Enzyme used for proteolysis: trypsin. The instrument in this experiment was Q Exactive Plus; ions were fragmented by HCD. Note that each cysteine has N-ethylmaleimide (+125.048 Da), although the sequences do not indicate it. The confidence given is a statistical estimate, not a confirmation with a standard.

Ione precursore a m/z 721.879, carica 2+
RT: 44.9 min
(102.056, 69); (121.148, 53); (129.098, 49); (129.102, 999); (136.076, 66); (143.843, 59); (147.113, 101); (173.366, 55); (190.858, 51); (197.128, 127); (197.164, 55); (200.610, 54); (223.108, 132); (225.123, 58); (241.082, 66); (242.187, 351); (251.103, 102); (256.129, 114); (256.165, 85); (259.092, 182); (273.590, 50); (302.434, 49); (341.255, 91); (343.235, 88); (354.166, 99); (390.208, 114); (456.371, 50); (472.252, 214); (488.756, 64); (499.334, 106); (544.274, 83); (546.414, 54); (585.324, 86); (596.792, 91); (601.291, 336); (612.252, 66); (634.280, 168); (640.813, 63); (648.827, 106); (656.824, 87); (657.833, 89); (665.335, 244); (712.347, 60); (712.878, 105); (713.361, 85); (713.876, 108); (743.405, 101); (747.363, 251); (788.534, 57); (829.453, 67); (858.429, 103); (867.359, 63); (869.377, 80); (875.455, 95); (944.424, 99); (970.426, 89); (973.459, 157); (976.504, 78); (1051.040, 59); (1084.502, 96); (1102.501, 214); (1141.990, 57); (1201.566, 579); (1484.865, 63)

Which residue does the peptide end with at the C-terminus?
Lysine, i.e. K.

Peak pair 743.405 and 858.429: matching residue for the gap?
Observed difference: 115.024. Matching residue: aspartate (D). Residue mass: 115.027.

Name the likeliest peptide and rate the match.
LKVEDDEDRPVK
Confidence: almost certain

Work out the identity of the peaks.
| m/z | ion |
|---|---|
| 129.10 | y1-18 |
| 1201.57 | y10 |
| 242.19 | b2 |
| 601.29 | y10^2+ |
| 665.34 | y11^2+ |
| 1102.50 | y9 |
| 973.46 | y8 |
| 648.83 | b11^2+ |
| 499.33 | y4 |
| 712.88 | precursor-18^2+ |
| 858.43 | y7 |
| 147.11 | y1 |
| 743.41 | y6 |
| 944.42 | b8 |
| 1084.50 | y9-18 |
| 341.26 | b3 |
| 343.24 | y3 |
| 656.82 | y11-17^2+ |
| 585.32 | b5 |
| 713.36 | precursor-17^2+ |
| 102.06 | immonium E |

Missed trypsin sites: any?
1 left uncut: after K2.

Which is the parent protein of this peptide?
Chromodomain-helicase-DNA-binding protein Mi-2 homolog (Mi-2, O97159), residues 688 to 699; it is shared, with other genes numbering 1.

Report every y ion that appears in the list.
y1, y3, y4, y6, y7, y8, y9, y10 and y11.

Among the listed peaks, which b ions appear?
b2, b3, b5, b8 and b11.